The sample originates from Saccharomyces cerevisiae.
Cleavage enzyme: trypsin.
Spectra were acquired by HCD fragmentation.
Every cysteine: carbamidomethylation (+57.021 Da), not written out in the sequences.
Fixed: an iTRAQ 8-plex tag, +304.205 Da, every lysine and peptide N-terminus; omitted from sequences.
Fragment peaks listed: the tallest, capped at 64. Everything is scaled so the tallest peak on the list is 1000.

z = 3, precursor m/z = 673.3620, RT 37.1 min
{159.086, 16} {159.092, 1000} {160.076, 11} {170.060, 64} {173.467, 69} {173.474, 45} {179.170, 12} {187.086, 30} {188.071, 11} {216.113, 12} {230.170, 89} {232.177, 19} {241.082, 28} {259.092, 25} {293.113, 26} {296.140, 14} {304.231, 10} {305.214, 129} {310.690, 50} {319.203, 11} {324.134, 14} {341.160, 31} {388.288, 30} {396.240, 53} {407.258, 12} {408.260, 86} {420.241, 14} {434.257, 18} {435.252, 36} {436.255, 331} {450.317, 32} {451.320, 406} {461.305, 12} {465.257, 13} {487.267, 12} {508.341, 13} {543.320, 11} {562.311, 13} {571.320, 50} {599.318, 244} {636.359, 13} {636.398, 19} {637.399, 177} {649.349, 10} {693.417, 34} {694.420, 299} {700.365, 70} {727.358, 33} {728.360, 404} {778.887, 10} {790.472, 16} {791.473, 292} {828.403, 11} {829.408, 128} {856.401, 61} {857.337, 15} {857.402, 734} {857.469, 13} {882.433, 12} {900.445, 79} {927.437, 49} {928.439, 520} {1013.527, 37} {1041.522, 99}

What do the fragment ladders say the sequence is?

The precursor has m/z 673.3620 and charge 3+, which gives a neutral mass of 2017.064 Da.

y series, reading in from the C-terminus, initial value water plus a proton (19.018):
y1 451.320: +432.302 = K(+304.21)
y2 637.399: +186.079 = W
y3 694.420: +57.021 = G
y4 791.473: +97.053 = P
End of the y ladder to MH+: 1226.60 = an unread stretch

b ions: N-terminus first, starting mass one proton (1.007):
b1 436.255: +435.248 = M with the terminal +304.21
b2 599.318: +163.063 = Y
b3 728.360: +129.042 = E
b4 857.402: +129.042 = E
b5 928.439: +71.037 = A
b6 1041.522: +113.083 = L/I

Joining the ladders at b 1041.522 and y 791.473: 186.08 = W

MYEEALWPGWK, calculated mass 2017.059 Da, is the peptide that was matched. The mass differences alone cannot distinguish L from I.

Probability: 0.99
Assignments:
451.32	y1 +K
637.40	y2 +W
319.20	y2++
694.42	y3 +G
791.47	y4 +P
396.24	y4++
436.26	b1 +M
599.32	b2 +Y
728.36	b3 +E
857.40	b4 +E
928.44	b5 +A
1041.52	b6 +L
310.69	y2-NH3++
408.26	a1
571.32	a2
700.37	a3
829.41	a4
900.45	a5
1013.53	a6
241.08	int EE-H2O
259.09	int EE
293.11	int YE
341.16	int WPG
159.09	imm. W
305.21	tag ion